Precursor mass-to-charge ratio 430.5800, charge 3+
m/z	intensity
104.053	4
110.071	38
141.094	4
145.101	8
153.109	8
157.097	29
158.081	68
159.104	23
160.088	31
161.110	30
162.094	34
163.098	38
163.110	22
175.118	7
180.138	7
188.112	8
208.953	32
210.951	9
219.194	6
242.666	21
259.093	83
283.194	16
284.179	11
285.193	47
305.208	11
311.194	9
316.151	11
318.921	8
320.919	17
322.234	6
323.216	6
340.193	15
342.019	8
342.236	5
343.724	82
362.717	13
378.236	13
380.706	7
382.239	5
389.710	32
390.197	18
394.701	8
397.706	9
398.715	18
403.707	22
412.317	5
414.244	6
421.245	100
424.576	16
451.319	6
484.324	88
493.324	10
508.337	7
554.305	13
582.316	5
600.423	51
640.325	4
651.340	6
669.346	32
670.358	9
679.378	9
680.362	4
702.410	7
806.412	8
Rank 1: (+304.21)-YGGSHPIVR
Estimated probability: 95%
Modifications: an iTRAQ 8-plex tag on the N-terminus; Calculated mass: 1288.7195 Da; Precursor error: -1.0 ppm; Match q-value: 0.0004; Species: Phaeodactylum tricornutum; Observed mass: 1288.718 Da
Peak labels: 110.07 immonium H, 175.12 y1, 242.67 y4++, 311.19 y5++, 394.70 b5-H2O++, 403.71 b5++, 424.58 p-H2O+++, 484.32 y4, 582.32 b3, 651.34 b4-H2O, 669.35 b4, 806.41 b5

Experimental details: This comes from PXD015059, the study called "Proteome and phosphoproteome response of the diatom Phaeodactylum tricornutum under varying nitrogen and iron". The sample was obtained from Phaeodactylum tricornutum. Sample conditions: material: cells. Proteins were digested with trypsin. The spectra were recorded on LTQ Orbitrap Velos.